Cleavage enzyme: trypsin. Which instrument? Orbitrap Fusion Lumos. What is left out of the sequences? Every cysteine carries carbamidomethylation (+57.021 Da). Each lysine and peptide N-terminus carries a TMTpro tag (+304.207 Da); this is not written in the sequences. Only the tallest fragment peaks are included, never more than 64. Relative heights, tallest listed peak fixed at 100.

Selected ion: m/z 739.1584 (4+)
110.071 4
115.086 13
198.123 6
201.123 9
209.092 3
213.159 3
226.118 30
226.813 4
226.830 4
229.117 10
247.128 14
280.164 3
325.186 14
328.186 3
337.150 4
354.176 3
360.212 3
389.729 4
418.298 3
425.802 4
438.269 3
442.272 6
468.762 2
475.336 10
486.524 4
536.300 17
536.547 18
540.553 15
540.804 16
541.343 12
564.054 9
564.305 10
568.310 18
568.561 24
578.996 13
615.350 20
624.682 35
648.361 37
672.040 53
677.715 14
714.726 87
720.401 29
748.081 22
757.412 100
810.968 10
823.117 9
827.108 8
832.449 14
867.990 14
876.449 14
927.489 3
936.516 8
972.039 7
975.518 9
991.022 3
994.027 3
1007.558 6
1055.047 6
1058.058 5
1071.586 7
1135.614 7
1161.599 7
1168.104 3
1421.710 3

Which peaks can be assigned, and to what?
- 247.128: y2 +DI
- 360.212: y3 +L
- 418.298: b1 +L
- 425.802: b2(2+) +K
- 475.336: b3(2+) +V
- 810.968: b9(2+)
- 867.990: b10(2+) +N
- 578.996: b10(3+)
- 936.516: b11(2+) +H
- 624.682: b11(3+)
- 972.039: b12(2+) +A
- 648.361: b12(3+)
- 1007.558: b13(2+) +A
- 672.040: b13(3+)
- 1071.586: b14(2+) +Q
- 714.726: b14(3+)
- 1135.614: b15(2+) +Q
- 757.412: b15(3+)
- 832.449: b17(3+) +PQ
- 229.117: y2-H2O
- 198.123: internal-QP-CO
- 213.159: internal-VL
- 226.118: internal-QP
- 325.186: internal-PQV
- 328.186: internal-VLD
- 354.176: internal-QQP
- 438.269: internal-PQVL
- 110.071: immonium H

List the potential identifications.
LKVYAGNEHNHAAQQPQVLDI (99%)
Looks chimeric with: HVPGTPYWVITNTNTGR [z=3] - b2 541.343, y8 876.449, y9 975.518, y10 1161.599, y12 1421.710